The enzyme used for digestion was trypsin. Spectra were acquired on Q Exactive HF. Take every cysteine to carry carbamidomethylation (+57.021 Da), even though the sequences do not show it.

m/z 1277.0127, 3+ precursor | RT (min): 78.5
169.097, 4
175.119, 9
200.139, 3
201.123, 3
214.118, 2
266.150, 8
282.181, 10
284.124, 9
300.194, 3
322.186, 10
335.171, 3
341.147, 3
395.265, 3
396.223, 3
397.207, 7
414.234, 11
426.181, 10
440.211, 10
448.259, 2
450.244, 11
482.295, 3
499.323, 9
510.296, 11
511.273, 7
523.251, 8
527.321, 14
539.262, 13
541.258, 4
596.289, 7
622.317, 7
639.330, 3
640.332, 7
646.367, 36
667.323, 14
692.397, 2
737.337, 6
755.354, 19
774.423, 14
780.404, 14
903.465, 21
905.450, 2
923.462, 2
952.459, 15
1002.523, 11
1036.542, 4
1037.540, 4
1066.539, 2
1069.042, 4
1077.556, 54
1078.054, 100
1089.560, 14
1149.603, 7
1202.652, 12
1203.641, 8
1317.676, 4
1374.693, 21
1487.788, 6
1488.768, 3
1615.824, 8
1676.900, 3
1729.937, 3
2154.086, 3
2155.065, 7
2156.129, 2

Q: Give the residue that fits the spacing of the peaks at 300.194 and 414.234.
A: Here the gap is 114.040, a match for asparagine (N) with its residue mass of 114.043.

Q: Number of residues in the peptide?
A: Number of residues: 37.

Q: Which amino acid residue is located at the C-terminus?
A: Residue: arginine (R).

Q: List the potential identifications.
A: SLVNIPADGVTVDPALLPPACLGALGDLSVEQPVQFR - secure, 99%

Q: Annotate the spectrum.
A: 1078.054 y20(2+)+i; 1077.556 y20(2+); 646.367 y5; 903.465 y7; 1374.693 y12; 1089.560 y9; 527.321 b5; 774.423 y6; 539.262 int PPACL; 1202.652 y10; 510.296 b5-NH3; 450.244 y3; 1002.523 y8; 414.234 b4; 282.181 b3-H2O; 440.211 int PADGV; 322.186 y2; 426.181 int PPAC; 175.119 y1; 284.124 int PAD; 499.323 a5; 266.150 int PPA; 1615.824 y15; 1149.603 b12-NH3; 397.207 b4-NH3; 1487.788 y13; 1317.676 y11; 1069.042 y20-NH3(2+); 541.258 int PADGVT; 169.097 int PA; 201.123 b2; 396.223 b4-H2O; 300.194 b3; 2154.086 y20; 341.147 int PADG; 395.265 int PALL; 214.118 int VN

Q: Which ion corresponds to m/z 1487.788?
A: You are looking at y13 at m/z 1487.788, which corresponds to the last 13 residues (LGDLSVEQPVQFR), charge 1+.

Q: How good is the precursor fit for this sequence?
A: Computed m/z 1277.0117, giving +0.8 ppm error.

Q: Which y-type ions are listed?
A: y1, y2, y3, y5, y6, y7, y8, y9, y10, y11, y12, y13, y15 and y20.